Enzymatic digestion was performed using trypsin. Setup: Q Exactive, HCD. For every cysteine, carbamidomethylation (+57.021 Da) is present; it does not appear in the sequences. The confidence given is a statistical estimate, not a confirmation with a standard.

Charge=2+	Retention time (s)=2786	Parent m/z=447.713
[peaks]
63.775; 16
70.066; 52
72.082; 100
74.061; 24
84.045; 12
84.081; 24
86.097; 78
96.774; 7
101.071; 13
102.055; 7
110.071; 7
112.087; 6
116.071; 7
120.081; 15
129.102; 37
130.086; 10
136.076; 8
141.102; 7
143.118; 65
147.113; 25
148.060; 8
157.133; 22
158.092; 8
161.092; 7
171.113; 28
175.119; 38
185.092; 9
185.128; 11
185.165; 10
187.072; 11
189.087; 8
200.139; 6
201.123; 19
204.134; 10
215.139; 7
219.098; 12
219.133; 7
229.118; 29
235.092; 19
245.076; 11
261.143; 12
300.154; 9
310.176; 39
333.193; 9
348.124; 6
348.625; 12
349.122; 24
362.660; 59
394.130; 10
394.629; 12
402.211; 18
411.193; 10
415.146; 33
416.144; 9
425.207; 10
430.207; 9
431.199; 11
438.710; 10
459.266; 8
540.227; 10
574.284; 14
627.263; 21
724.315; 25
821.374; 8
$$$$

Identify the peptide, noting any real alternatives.
#1 VAPSN[Deamidated]DYK, very high, 98%

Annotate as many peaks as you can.
y(1) = 147.113, y(2) = 310.176, y(3) = 425.207, y(4) = 540.227, y(5) = 627.263, y(6) = 724.315, y(6)++ = 362.660, b(2) = 171.113, y(1)-H2O = 129.102, y(1)-NH3 = 130.086, a(2) = 143.118, precursor-H2O++ = 438.710, int(PSN[Deamidated]D) = 415.146, Imm-P = 70.066, Imm-V = 72.082, Imm-K-NH3 = 84.081, Imm-Y = 136.076